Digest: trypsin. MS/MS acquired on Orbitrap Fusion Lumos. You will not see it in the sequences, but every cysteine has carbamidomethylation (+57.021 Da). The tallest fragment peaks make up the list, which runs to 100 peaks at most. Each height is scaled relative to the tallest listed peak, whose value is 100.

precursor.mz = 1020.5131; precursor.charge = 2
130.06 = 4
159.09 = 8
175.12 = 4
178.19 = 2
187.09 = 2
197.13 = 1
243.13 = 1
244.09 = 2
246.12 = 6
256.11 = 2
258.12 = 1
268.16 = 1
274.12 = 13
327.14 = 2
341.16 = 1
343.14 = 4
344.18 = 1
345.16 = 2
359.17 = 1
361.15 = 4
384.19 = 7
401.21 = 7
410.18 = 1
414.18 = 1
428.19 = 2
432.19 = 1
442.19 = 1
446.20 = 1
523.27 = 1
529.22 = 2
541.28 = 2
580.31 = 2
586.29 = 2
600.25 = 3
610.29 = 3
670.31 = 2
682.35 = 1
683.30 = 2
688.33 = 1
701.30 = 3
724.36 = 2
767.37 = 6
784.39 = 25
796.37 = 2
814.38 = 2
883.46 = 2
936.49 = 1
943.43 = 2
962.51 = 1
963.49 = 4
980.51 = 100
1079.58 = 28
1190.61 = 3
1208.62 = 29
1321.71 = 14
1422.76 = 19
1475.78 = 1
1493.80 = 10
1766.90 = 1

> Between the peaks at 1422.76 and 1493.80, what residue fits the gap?
Taking the difference yields 71.04, in agreement with alanine (A), residue mass 71.04.

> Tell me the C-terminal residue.
Arginine (R).

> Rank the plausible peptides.
SWSWATLEVPVPTGQPER (99%)

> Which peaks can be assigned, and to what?
159.09 W immonium; 175.12 y_1; 197.13 int VP; 243.13 int LE; 246.12 a_2; 256.11 b_2-H2O; 258.12 int WA; 274.12 b_2; 327.14 int SWA-H2O; 341.16 int WAT-H2O; 343.14 b_3-H2O; 344.18 int TLE; 345.16 int SWA; 359.17 int WAT; 361.15 b_3; 384.19 y_3-NH3; 401.21 y_3; 446.20 int SWAT; 529.22 b_4-H2O; 580.31 int PVPTGQ; 586.29 y_5; 600.25 b_5-H2O; 610.29 int PTGQPE; 670.31 y_6-NH3; 701.30 b_6-H2O; 767.37 y_7-NH3; 784.39 y_7; 814.38 b_7-H2O; 883.46 y_8; 943.43 b_8-H2O; 962.51 y_9-H2O; 963.49 y_9-NH3; 980.51 y_9; 1079.58 y_10; 1190.61 y_11-H2O; 1208.62 y_11; 1321.71 y_12; 1422.76 y_13; 1475.78 y_14-H2O; 1493.80 y_14; 1766.90 y_16

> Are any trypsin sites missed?
Zero missed sites.